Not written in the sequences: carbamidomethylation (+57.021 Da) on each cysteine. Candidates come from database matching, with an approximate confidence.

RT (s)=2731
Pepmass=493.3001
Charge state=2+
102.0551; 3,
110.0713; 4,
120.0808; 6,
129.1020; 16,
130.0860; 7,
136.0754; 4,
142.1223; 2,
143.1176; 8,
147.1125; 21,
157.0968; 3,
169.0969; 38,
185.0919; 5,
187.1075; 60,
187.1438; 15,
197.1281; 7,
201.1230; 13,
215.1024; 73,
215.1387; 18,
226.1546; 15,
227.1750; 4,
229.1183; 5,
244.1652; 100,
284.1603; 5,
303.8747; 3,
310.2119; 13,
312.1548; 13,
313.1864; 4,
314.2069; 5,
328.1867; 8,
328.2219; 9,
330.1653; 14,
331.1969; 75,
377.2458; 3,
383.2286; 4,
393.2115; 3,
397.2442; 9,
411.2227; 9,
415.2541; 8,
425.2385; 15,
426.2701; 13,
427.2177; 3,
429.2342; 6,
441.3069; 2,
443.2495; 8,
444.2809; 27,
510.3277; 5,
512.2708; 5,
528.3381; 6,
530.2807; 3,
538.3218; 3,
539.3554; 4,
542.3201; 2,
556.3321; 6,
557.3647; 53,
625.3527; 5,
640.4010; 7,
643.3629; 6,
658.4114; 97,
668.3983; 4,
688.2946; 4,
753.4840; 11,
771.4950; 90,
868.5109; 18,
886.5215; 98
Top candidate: VDLTLLSPK (near certain)
Mods: none | Intensity explained: 86% | Protein match: Isoform 4 of Microtubule-associated protein 4 (MAP4, P27816-4) | Residues: 263-271 | Neutral mass: 984.586 Da | Order taken from the database: none
Peak identities: 147.1125 (y(1)), 244.1652 (y(2)), 331.1969 (y(3)), 444.2809 (y(4)), 557.3647 (y(5)), 658.4114 (y(6)), 771.4950 (y(7)), 886.5215 (y(8)), 215.1024 (b(2)), 328.1867 (b(3)), 429.2342 (b(4)), 542.3201 (b(5)), 129.1020 (y(1)-H2O), 130.0860 (y(1)-NH3), 226.1546 (y(2)-H2O), 313.1864 (y(3)-H2O), 426.2701 (y(4)-H2O), 539.3554 (y(5)-H2O), 640.4010 (y(6)-H2O), 753.4840 (y(7)-H2O), 377.2458 (y(7)-H2O++), 868.5109 (y(8)-H2O), 411.2227 (b(4)-H2O), 187.1075 (a(2)), 157.0968 (SP-CO internal), 185.0919 (SP internal), 187.1438 (LT-CO internal), 197.1281 (LT-H2O internal), 201.1230 (LS internal), 215.1387 (LT internal), 227.1750 (LL internal), 229.1183 (DL internal), 310.2119 (LTL-H2O internal), 312.1548 (DLT-H2O internal), 314.2069 (LLS internal), 328.2219 (LTL internal), 330.1653 (DLT internal), 415.2541 (TLLS internal), 441.3069 (LTLL internal), 443.2495 (DLTL internal)

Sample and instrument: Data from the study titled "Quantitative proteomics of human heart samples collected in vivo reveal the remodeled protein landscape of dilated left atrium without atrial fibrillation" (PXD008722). Derived from Homo sapiens. Sample conditions: material: right atrium biopsy; clinical group: mitral valve regurgitation; fraction: 4. The proteins had been digested by trypsin. Instrument: Q Exactive; fragmentation: HCD.